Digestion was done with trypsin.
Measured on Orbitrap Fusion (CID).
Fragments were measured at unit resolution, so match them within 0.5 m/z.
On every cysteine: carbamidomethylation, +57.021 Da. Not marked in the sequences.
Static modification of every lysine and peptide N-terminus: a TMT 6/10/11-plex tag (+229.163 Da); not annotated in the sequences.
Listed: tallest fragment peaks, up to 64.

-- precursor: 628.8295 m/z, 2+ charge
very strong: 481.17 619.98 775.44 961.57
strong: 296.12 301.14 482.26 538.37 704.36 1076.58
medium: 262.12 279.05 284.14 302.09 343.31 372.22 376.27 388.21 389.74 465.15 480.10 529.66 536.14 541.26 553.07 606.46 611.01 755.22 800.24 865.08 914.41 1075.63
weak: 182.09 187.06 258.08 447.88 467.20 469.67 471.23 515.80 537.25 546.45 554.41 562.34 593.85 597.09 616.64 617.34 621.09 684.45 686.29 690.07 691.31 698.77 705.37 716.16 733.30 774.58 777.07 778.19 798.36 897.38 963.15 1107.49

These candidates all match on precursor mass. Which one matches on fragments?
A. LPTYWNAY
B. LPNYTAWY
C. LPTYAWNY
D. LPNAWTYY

C, sequence LPTYAWNY.

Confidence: very high, 99%
Assignments:
* 182.09 = y1
* 279.05 = y2-17
* 296.12 = y2
* 343.31 = b1
* 465.15 = y3-17
* 482.26 = y3
* 536.14 = y4-17
* 541.26 = b3
* 619.98 = precursor-18^2
* 704.36 = b4
* 705.37 = b4 iso1
* 775.44 = b5
* 800.24 = y6-17
* 897.38 = y7-17
* 914.41 = y7
* 961.57 = b6
* 1075.63 = b7